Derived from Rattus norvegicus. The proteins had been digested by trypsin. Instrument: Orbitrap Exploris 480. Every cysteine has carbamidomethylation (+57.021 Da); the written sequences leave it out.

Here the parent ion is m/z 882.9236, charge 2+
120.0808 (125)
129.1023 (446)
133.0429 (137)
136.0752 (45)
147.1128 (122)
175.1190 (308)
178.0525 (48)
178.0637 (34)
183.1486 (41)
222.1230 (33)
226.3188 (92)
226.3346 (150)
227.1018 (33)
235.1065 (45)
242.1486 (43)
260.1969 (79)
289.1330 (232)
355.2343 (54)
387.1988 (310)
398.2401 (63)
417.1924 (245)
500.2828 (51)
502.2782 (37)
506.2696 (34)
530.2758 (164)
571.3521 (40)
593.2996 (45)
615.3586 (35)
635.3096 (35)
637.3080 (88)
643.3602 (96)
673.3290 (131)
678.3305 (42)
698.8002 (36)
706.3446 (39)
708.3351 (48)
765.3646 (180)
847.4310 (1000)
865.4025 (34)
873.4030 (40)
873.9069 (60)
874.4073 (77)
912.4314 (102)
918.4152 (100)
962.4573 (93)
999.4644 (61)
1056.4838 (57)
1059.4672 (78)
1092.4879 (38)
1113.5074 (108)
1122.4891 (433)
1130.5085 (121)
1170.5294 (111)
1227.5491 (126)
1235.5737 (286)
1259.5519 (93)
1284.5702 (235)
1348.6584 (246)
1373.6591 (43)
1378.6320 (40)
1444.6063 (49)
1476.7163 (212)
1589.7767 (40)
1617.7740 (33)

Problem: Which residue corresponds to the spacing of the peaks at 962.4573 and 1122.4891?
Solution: A residue mass of 160.0306, that of cysteine (C) with carbamidomethylation, matches the observed gap of 160.0318.

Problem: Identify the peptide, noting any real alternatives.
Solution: CKQLICDPSYIPDR (very high, 99%)

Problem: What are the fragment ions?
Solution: 175.1190 is y1, 387.1988 is y3, 500.2828 is y4, 847.4310 is y7, 962.4573 is y8, 1122.4891 is y9, 1235.5737 is y10, 1348.6584 is y11, 1476.7163 is y12, 289.1330 is b2, 417.1924 is b3, 530.2758 is b4, 643.3602 is b5, 918.4152 is b7, 133.0429 is a1, 502.2782 is a4, 874.4073 is parent-NH3^2, 242.1486 is internal-QL, 355.2343 is internal-QLI, 136.0752 is imm(Y)

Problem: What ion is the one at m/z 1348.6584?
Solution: At m/z 1348.6584: y11, corresponding to the last 11 residues (LICDPSYIPDR), charge 1+.